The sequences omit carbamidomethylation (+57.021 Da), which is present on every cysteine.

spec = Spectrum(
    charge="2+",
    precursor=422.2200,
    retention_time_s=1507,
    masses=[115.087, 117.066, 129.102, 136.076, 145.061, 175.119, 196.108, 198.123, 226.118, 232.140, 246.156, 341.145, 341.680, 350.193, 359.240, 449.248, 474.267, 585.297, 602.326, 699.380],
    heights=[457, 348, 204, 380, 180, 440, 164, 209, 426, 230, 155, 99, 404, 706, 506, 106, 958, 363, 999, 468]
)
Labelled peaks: 117.066 is a2; 145.061 is b2; 175.119 is y1; 198.123 is PQ-CO internal; 226.118 is PQ internal; 246.156 is y2; 341.145 is PQD internal; 341.680 is y6-NH3++; 350.193 is y6++; 359.240 is y3; 474.267 is y4; 585.297 is y5-NH3; 602.326 is y5; 699.380 is y6
Ranked matches: {"GSPQDLAR": "very strong, 99%"}
Explained intensity: 80%
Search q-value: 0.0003
Protein: Talin 1 (TLN1, A0A9L0T6A2)
Protein positions: 1262-1269
Taxon: Equus caballus
Residues the ladder does not order: G1-S2

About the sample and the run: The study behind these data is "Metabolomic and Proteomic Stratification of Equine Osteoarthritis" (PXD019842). Species: Equus caballus. Sample details: material: synovial fluid; extract: ProteoMiner depleted. Digestion of the proteins employed trypsin. Tandem mass spectra were obtained on Q Exactive.